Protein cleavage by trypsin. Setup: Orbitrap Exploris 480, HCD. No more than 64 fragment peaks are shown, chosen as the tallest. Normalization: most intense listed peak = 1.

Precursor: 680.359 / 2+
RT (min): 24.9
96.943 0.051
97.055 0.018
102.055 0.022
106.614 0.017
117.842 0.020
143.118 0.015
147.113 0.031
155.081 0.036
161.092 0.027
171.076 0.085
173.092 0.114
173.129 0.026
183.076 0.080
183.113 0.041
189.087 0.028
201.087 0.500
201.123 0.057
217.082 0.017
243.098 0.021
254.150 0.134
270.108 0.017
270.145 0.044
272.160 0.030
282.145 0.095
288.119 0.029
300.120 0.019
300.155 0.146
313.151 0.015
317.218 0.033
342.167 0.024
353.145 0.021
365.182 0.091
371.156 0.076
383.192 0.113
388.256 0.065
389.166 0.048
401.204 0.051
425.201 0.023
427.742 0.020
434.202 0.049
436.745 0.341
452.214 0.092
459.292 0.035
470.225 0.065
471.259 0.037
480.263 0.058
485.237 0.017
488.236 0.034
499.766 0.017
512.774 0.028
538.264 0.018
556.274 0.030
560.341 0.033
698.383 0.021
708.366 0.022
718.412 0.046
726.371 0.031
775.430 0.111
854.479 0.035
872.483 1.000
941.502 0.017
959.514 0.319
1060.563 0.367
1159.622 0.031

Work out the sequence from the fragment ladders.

The 2+ precursor at m/z 680.359 corresponds to a neutral mass of 1358.703 Da.

y-ion series, C-terminus onward, starting at 19.018 (water plus a proton):
y1 147.113: +128.095 = K
y3 317.218: +170.105 = possibly A + V, or G + L/I
y4 388.256: +71.038 = A
y5 459.292: +71.036 = A
y6 560.341: +101.049 = T
y8 718.412: +158.071 = possibly A + S, or G + T
y9 775.430: +57.018 = G
y10 872.483: +97.053 = P
y11 959.514: +87.031 = S
y12 1060.563: +101.049 = T
y13 1159.622: +99.059 = V
Gap between the last y ion and the whole peptide (MH+): 200.09 = possibly A + E

Here is the b series, read from the N-terminus and starting from a proton (1.007):
b2 201.087: +200.080 = possibly A + E, or C + P
b3 300.155: +99.068 = V
b4 401.204: +101.049 = T
b5 488.236: +87.032 = S

These steps get as far as (200.080 Da)VTSPG(158.071 Da)TAA(170.105 Da)K, leaving the gaps open.

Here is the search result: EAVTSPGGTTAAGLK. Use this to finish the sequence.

Gap 200.080 -> EA (200.080)
Gap 158.071 -> GT (158.069)
Gap 170.105 -> GL (170.106)
The whole peptide comes to 1358.704 Da, against 1358.703 measured.

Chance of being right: 0.99
Peaks accounted for: 102.055 -> a1+, 147.113 -> y1+, 155.081 -> internal PG, 161.092 -> internal TS-CO, 171.076 -> internal TS-H2O, 173.092 -> a2+, 173.129 -> internal VT-CO, 183.076 -> b2-H2O+, 183.113 -> internal VT-H2O, 189.087 -> internal TS, 201.087 -> b2+, 201.123 -> internal VT, 272.160 -> a3+, 282.145 -> b3-H2O+, 300.155 -> b3+, 313.151 -> internal PGGT, 317.218 -> y3+, 383.192 -> b4-H2O+, 388.256 -> y4+, 401.204 -> b4+, 427.742 -> y10-H2O++, 436.745 -> y10++, 459.292 -> y5+, 470.225 -> b5-H2O+, 471.259 -> y11-H2O++, 480.263 -> y11++, 485.237 -> internal PGGTTA, 488.236 -> b5+, 560.341 -> y6+, 718.412 -> y8+, 775.430 -> y9+, 854.479 -> y10-H2O+, 872.483 -> y10+, 941.502 -> y11-H2O+, 959.514 -> y11+, 1060.563 -> y12+, 1159.622 -> y13+